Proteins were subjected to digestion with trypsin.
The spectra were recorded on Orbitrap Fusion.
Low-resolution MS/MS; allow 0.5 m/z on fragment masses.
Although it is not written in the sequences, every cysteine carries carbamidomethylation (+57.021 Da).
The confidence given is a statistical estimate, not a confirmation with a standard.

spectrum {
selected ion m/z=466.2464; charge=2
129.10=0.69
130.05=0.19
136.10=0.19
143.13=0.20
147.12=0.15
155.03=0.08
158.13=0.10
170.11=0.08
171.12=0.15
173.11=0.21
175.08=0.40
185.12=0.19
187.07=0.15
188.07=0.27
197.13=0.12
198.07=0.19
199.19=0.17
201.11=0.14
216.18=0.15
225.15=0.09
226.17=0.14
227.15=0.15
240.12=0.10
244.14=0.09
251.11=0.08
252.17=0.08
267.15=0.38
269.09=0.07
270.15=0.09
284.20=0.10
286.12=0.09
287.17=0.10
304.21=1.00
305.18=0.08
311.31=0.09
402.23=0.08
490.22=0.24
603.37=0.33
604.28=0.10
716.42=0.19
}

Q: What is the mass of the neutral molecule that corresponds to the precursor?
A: M = (m/z − 1.00728) × 2 = 930.478 Da.

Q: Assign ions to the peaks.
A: 304.21 y2, 175.08 y1, 603.37 y5, 188.07 a2, 490.22 y4, 716.42 y6, 198.07 b2-H2O, 216.18 b2, 158.13 y1-NH3, 287.17 y2-NH3, 604.28 y5 isotope, 402.23 y3-NH3

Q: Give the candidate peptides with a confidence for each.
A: NTLLADER
Certainty: secure

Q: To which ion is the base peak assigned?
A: m/z 304.21 is y2: the last 2 residues (ER), charge 1+.

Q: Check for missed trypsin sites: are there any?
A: None.

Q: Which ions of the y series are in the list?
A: y1, y2, y4, y5 and y6.